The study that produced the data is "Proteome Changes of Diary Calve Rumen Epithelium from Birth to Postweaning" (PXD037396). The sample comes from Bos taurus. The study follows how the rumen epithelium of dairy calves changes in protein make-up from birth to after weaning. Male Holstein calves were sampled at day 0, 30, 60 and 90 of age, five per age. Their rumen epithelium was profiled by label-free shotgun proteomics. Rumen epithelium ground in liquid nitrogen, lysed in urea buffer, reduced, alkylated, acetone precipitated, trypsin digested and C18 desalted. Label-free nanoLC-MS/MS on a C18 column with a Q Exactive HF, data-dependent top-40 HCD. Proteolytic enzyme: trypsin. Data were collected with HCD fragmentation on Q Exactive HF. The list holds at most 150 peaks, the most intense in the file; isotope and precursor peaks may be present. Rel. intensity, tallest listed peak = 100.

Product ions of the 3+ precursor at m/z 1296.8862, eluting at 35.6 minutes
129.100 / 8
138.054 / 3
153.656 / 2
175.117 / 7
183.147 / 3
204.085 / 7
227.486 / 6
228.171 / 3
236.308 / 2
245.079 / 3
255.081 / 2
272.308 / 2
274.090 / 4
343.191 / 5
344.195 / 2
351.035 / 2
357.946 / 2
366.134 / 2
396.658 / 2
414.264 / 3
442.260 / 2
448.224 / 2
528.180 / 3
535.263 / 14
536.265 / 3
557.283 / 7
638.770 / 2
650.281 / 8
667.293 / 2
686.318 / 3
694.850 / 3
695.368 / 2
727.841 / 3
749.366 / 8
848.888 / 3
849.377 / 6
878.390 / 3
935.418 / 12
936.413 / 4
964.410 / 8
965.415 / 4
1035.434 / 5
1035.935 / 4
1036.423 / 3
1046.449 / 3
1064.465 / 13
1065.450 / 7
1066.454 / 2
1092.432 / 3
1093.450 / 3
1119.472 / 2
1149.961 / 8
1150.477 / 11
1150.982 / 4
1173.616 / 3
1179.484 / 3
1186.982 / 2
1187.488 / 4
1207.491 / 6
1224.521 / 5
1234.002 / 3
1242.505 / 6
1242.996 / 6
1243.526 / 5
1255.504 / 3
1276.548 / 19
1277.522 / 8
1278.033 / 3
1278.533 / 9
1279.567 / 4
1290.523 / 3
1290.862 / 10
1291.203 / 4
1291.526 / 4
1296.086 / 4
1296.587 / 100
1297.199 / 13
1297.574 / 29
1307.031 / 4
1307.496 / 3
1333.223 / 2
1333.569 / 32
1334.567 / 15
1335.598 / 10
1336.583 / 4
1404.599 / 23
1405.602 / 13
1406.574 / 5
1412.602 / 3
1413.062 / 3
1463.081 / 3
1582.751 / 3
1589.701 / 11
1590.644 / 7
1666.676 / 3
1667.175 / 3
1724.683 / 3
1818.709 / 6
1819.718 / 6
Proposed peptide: KVDVDEYDENKFVDEEDGGDGQ(deam)AGPDEGEVDSC(cam)LR
How sure: 0.70
Close rivals: KVDVDEYDENKFVDEEDGGDGQAGPDEGEVDSC(cam)LR via the M+1 peak 0.25
Deamidation and a 13C precursor both add about 1 Da.
Protein: Actin-related protein 2/3 complex subunit 5 (ARPC5, G3MXC8) | Position in protein: 13-47
Annotated peaks under the best match: 175.117 is y1, 448.224 is y3, 535.263 is y4, 650.281 is y5, 749.366 is y6, 878.390 is y7, 935.418 is y8, 1064.465 is y9, 1179.484 is y10, 1276.548 is y11, 638.770 is y11^2+, 1333.569 is y12, 667.293 is y12^2+, 1404.599 is y13, 1590.644 is y15, 1277.522 is y24^2+, 1463.081 is y27^2+, 1666.676 is y30^2+, 228.171 is b2, 343.191 is b3, 442.260 is b4, 557.283 is b5, 686.318 is b6, 849.377 is b7, 964.410 is b8, 1093.450 is b9, 1207.491 is b10, 1335.598 is b11, 848.888 is b14^2+, 1035.434 is b17^2+, 1149.961 is b20^2+, 1278.533 is b23^2+, 1307.031 is b24^2+, 1413.062 is b26^2+, 1046.449 is y9-H2O, 1234.002 is b22-H2O^2+, 414.264 is a4, 1290.862 is precursor-H2O^3+, 344.195 is b3 isotope, 536.265 is y4 isotope, 936.413 is y8 isotope, 965.415 is b8 isotope, 1035.935 is b17^2+ isotope, 1278.033 is y24^2+ isotope, 1291.203 is precursor-H2O^3+ isotope, 1291.526 is precursor-H2O^3+ 2nd isotope, 1334.567 is y12 isotope, 1405.602 is y13 isotope, 1667.175 is y30^2+ isotope